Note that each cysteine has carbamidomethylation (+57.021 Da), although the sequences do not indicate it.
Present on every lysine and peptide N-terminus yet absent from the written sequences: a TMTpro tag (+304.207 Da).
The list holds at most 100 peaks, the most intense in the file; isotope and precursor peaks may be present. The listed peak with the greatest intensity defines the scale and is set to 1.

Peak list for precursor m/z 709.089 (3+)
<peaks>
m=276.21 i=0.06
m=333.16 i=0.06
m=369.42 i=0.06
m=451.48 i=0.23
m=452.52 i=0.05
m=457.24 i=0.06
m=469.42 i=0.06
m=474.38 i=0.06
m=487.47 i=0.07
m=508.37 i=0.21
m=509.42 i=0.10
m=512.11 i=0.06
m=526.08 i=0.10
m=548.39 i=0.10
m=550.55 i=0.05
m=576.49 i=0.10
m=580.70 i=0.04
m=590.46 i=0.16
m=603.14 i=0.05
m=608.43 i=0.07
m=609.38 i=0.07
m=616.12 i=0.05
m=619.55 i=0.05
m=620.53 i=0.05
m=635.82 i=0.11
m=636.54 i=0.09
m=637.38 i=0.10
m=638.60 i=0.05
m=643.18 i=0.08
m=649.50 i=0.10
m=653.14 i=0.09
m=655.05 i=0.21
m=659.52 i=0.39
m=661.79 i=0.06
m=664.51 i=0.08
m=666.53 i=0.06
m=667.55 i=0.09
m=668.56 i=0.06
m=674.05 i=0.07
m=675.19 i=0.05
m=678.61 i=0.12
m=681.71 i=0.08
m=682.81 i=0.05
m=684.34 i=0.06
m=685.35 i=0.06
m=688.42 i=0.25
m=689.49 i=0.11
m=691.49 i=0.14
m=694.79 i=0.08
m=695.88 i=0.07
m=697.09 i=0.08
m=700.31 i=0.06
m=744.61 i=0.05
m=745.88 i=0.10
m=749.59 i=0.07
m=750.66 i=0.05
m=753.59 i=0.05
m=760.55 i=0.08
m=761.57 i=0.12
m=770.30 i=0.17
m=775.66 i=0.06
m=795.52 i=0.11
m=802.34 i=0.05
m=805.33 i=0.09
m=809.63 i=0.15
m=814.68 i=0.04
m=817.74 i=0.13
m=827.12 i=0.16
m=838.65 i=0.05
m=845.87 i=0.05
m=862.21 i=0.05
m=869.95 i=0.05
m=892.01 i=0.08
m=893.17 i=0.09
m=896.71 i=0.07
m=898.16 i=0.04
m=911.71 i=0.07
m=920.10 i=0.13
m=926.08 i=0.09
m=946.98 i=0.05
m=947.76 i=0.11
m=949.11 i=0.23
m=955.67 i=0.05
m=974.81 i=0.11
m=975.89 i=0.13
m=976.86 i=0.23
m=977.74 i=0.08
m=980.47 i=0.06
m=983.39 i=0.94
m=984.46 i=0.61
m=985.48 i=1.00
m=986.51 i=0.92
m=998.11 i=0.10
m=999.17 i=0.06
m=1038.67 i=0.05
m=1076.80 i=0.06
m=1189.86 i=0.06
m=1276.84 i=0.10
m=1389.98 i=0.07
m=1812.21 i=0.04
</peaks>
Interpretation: KLSLEEETLWLR
Confidence: 90%
Other candidates: n/a
Monoisotopic mass: 2124.2440 Da
From protein: N-alpha-acetyltransferase 25, NatB auxiliary subunit (NAA25, Q14CX7)
Protein's organism: Homo sapiens
Neutral mass: 2124.245 Da
Residues the ladder does not order: L2-S3, W10-L11
What each peak is:
b1++ 369.42
y3-NH3+ 457.24
b3++ 469.42
y3+ 474.38
b4++ 526.08
b5++ 590.46
b6++ 655.05
y5+ 688.42
y5+ M+1 689.49
y11++ 694.79
b8++ 770.30
b9-H2O++ or y6+ 817.74
b11++ 975.89

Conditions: Taxon: Homo sapiens. The sample: strain: HEK293T; material: cell lysate, soluble fraction after heating; treatment: thermal gradient 42-62 °C (PISA). The sample was digested using trypsin. Instrument: Orbitrap Eclipse; fragmentation: CID. Fragments were measured at unit resolution, so match them within 0.5 m/z.